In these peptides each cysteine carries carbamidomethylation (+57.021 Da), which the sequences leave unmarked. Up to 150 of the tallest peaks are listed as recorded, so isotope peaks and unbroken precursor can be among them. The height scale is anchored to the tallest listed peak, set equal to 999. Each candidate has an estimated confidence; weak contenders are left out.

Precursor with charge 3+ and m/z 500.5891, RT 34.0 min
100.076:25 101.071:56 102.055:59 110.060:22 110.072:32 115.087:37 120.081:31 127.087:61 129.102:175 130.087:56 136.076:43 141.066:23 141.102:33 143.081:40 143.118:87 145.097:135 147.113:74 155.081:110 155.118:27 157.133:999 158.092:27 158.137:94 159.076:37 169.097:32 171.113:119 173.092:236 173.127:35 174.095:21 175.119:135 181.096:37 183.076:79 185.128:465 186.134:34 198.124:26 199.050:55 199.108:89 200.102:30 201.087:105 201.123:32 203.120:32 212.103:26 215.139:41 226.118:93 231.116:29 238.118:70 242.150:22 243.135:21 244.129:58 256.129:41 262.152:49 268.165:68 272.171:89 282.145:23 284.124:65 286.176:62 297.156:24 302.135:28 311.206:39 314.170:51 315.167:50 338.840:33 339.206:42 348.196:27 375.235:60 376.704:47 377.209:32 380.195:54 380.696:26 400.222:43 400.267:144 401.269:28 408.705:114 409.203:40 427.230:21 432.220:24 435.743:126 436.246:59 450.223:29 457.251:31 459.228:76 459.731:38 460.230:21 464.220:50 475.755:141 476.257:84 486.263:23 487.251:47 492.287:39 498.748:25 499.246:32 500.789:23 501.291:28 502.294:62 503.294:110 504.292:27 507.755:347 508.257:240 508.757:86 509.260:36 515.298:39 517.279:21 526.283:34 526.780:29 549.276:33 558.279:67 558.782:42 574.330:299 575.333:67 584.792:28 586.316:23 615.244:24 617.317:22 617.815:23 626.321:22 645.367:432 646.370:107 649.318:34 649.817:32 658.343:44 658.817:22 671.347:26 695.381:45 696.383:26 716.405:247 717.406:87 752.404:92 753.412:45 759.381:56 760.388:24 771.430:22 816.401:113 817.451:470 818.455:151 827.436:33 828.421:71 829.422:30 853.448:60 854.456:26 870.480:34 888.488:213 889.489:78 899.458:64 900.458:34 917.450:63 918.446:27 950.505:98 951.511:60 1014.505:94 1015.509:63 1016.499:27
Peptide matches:
* AIEATPTGPM[Oxidation]DKPR - 99%
Theoretical neutral mass: 1498.7450 Da | Precursor mass error: +0.3 ppm | Backbone bonds with an ion: 11 of 13 | Source protein: Peptidyl-prolyl cis-trans isomerase (D9Q98_001152, A0A9D4TZN4) | Taxon: Chlorella vulgaris | Residues the ladder does not order: A1-I2, P9-M10
Fragment assignments: a2 at 157.133, b2 at 185.128, y9++ at 507.755, y9++ iso1 at 508.257, y3 at 400.267, y9-CH4SO++ at 475.755, y1 at 175.119, y7++ at 408.705, y7 at 816.401, y9-CH4SO at 950.505, y9 at 1014.505, a2 iso1 at 158.137, y7-CH4SO at 752.404, y2 at 272.171, y9++ iso2 at 508.757, y9-CH4SO++ iso1 at 476.257, y8++ at 459.228, int. PTG-H2O at 238.118, y10++ at 558.279, int. EAT-H2O at 284.124, y8 at 917.450, y9 iso1 at 1015.509, a3 at 286.176, y8-CH4SO at 853.448, y9-CH4SO iso1 at 951.511, imm(E) at 102.055, y6 at 759.381, y6++ at 380.195, b3 at 314.170, y7-CH4SO++ at 376.704, y6-CH4SO at 695.381, y7-CH4SO iso1 at 753.412, y10++ iso1 at 558.782, int. PTG at 256.129, y7++ iso1 at 409.203, y4 at 515.298, y8++ iso1 at 459.731, y9++ iso3 at 509.260, y12-H2O++ at 649.318, b2 iso1 at 186.134, y10-CH4SO++ at 526.283, y10-H2O++ at 549.276, y7-CH4SO++ iso1 at 377.209, y12-H2O++ iso1 at 649.817, y8-H2O++ at 450.223, y10-CH4SO++ iso1 at 526.780, y11-H2O++ at 584.792, int. EAT at 302.135, y3 iso1 at 401.269, y8 iso1 at 918.446, y6-CH4SO++ at 348.196, y1-NH3 at 158.092, y8-CH4SO iso1 at 854.456, y6-CH4SO iso1 at 696.383, y6++ iso1 at 380.696, y9-H2O++ at 498.748, int. PTGPM[Oxidation]D at 615.244, y6 iso1 at 760.388, y8++ iso2 at 460.230, y8-CH4SO++ at 427.230
Apparently also in the isolation window: IATAAAQLSR, 2+, precursor 501.29. Ions: y2 at 262.152, y3 at 375.235, y4 at 503.294, y5 at 574.330, y6 at 645.367, y7 at 716.405, y8 at 817.451, y9 at 888.488

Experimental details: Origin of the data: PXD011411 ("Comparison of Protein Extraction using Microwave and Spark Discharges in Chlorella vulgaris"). Organism(s): Chlorella vulgaris. Sample conditions: material: whole cells; treatment: spark discharge; extract: pellet; time: directly processed. Enzyme used for proteolysis: trypsin. Acquisition details: instrument Q Exactive, fragmentation HCD.